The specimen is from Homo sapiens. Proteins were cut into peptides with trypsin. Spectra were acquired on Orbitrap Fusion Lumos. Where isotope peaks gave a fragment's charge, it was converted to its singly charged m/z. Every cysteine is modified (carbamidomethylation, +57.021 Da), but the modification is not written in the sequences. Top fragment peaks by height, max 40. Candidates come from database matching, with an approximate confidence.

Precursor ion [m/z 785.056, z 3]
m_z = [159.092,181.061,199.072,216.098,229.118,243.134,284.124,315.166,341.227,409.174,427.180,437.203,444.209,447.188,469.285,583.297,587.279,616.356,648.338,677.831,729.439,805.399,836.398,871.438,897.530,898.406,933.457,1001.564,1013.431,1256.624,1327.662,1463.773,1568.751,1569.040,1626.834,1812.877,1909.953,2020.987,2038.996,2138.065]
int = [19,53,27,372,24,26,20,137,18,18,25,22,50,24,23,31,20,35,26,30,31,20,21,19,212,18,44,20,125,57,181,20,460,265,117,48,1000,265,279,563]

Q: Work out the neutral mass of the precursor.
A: It comes to 2352.146 Da, via (m/z − 1.00728) × 3.

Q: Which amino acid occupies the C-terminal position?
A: It is lysine (K).

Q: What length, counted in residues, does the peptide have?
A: Residues: 21.

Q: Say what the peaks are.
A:
ion	m/z
y3	341.227
y4	469.285
y5	616.356
y6	729.439
y8	897.530
y11	1256.624
y12	1327.662
y13	1463.773
y14	1626.834
y15^2+	871.438
y17	1909.953
y18	2038.996
y19	2138.065
b2	216.098
b3	315.166
b4	444.209
y18-H2O	2020.987
b2-NH3	199.072
b4-NH3	427.180
internal-VE	229.118
internal-PAD	284.124
internal-PADY	447.188
internal-PADYK[Label:13C(6)15N(2)]	583.297

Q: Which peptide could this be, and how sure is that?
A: SQVEPADYK[Label:13C(6)15N(2)]ADEDPALFQSVK[Label:13C(6)15N(2)] - 0.99